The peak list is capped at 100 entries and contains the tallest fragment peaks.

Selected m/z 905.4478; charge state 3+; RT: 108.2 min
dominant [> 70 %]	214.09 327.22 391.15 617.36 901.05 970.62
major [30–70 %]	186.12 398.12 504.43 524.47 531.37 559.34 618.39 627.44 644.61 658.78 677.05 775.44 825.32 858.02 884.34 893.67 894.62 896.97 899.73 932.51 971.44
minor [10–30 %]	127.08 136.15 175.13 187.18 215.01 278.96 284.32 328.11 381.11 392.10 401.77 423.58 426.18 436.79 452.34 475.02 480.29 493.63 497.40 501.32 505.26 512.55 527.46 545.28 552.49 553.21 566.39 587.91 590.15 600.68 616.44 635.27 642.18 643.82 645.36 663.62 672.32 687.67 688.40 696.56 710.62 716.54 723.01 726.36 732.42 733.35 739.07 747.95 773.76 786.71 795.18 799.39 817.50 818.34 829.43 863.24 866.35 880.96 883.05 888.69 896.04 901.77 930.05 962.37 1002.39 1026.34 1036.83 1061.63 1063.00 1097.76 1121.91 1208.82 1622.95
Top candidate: NVLVAFMPWNGYNFEDSILLSER (confidence 0.99)
Modifications: none | Molecular formula: C125H184N30O36S | Calculated mass: 2713.3210 Da | Mass error: +0.2 ppm | Explained intensity: 36% | Bond coverage: 12 of 22 | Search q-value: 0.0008 | Residues whose order the peaks leave open: N1-V2, F6-M7, P8-F14, S17-I18, S21-E22
Fragment ions: 175.13: y1; 391.15: y3; 504.43: y4; 617.36: y5; 817.50: y7; 932.51: y8; 1061.63: y9; 531.37: y9++; 970.62: y16++; 214.09: b2; 327.22: b3; 426.18: b4; 497.40: b5; 775.44: b7; 480.29: b5-NH3; 883.05: b15-H2O++; 186.12: a2; 616.44: a6; 899.73: prec-H2O+++; 136.15: imm(Y); 392.10: y3 isotope; 505.26: y4 isotope; 618.39: y5 isotope

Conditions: The specimen is from Methylorubrum extorquens PA1. Sample conditions: strain: PA1; material: bacterial cells. The sample was digested using trypsin. Fragment spectra were generated by HCD and measured on Orbitrap Fusion. Low-resolution MS/MS; allow 0.5 m/z on fragment masses.